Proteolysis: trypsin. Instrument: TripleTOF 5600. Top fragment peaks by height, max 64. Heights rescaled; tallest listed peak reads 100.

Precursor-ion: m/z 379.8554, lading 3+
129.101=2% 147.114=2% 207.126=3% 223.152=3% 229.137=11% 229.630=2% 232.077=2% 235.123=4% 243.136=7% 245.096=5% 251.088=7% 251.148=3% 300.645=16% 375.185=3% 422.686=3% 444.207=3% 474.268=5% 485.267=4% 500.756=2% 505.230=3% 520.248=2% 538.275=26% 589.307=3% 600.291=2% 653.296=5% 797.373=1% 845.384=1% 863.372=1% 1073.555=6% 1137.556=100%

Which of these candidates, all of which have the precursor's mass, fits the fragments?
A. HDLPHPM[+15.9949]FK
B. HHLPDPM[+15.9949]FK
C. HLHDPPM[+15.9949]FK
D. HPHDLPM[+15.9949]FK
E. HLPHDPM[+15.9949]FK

E fits best.

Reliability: secure, 99%
Matched peaks: 129.101 y1-H2O, 147.114 y1, 223.152 a2, 243.136 b4 2+, 251.148 b2, 300.645 b5 2+, 422.686 b7 2+, 444.207 y7 2+, 485.267 b4, 500.756 y8 2+, 538.275 y4, 600.291 b5, 653.296 y5, 1137.556 prec